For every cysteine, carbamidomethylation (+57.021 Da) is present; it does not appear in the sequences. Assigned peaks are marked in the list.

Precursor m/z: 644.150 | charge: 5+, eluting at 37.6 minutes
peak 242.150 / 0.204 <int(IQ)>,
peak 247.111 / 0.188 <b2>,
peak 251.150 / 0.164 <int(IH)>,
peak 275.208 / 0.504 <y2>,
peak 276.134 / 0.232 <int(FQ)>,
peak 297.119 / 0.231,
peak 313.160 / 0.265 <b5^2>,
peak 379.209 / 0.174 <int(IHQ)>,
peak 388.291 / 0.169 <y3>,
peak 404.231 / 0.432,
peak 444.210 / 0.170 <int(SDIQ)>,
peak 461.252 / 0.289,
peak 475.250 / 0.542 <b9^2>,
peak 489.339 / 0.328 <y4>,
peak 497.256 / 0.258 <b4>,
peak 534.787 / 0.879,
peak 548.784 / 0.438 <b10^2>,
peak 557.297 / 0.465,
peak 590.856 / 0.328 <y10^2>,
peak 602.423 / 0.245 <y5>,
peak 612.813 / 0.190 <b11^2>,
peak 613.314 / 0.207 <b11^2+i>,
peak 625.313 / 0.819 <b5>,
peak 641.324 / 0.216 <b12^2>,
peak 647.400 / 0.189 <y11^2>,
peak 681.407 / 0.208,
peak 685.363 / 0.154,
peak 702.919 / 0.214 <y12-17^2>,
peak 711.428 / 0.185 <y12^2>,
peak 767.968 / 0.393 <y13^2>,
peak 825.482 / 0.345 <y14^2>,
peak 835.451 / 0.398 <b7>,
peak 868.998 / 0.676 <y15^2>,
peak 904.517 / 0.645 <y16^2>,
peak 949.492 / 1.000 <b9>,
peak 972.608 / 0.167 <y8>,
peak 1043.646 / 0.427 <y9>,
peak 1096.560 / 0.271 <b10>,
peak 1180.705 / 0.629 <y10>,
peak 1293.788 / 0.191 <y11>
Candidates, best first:
* VM(+15.99)IHQPLGGFQGQASDIQIHAQEILTIKK (prob. 0.99)
Modified residues: oxidation on M2; Calculated mass: 3215.7125 Da; Matched intensity: 81%; Bond coverage: 21 of 28; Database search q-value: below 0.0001; Order not shown by the fragments: V1-M2, I3-H4, P6-L7, Q22-I24

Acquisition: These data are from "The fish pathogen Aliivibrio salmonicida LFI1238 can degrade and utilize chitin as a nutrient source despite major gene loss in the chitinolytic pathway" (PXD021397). The sample was obtained from Aliivibrio salmonicida LFI1238. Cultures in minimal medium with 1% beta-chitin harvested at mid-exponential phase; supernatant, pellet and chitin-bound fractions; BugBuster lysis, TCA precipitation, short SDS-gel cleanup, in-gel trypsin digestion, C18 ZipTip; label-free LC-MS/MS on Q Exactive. Sample details: strain: LFI1238; medium: minimal medium with 1% beta-chitin as sole carbon source; time: mid-exponential phase. Proteolysis was carried out with trypsin. Instrument: Q Exactive (fragmentation by HCD).